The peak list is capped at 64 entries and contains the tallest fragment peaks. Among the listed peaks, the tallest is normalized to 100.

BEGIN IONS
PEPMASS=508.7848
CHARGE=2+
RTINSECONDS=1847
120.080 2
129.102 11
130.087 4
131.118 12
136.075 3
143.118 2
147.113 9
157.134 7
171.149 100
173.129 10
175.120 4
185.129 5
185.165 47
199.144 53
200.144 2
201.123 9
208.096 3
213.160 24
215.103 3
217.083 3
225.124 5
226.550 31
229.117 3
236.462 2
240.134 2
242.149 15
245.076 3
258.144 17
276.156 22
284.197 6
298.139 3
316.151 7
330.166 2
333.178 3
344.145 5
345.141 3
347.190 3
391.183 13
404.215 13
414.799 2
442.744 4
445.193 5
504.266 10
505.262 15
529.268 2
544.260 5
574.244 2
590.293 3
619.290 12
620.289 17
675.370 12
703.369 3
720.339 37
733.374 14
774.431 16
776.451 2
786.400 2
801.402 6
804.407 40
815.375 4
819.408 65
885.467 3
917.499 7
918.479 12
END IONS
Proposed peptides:
1) VLAIDTGAEK (high)
Modified residues: none | Elemental formula: C44H77N11O16 | Calculated monoisotopic mass: 1015.5550 Da | Error: +0.1 ppm | Backbone bonds with an ion: 9 of 9 | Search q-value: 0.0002 | Measured neutral mass: 1015.555 Da | Order not fixed by the main ion series: none
Peak assignments:
y1 147.113
y2 276.156
y3 347.190
y4 404.215
y5 505.262
y6 620.289
y7 733.374
y8 804.407
y9 917.499
b2 213.160
b3 284.197
y1-H2O 129.102
y1-NH3 130.087
y2-H2O 258.144
y3-NH3 330.166
y8-H2O 786.400
a2 185.165
int. DTGA 345.141
Another precursor seems to contribute: VVVTDLDEK [z=2] - b2 199.144, y3 391.183, y4 504.266, y5 619.290, y6 720.339, y7 819.408, y8 918.479

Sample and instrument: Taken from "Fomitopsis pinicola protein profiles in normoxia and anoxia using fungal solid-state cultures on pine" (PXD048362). Sample source (organism): Fomitopsis pinicola. The protease here was trypsin. Spectra from Orbitrap Exploris 480.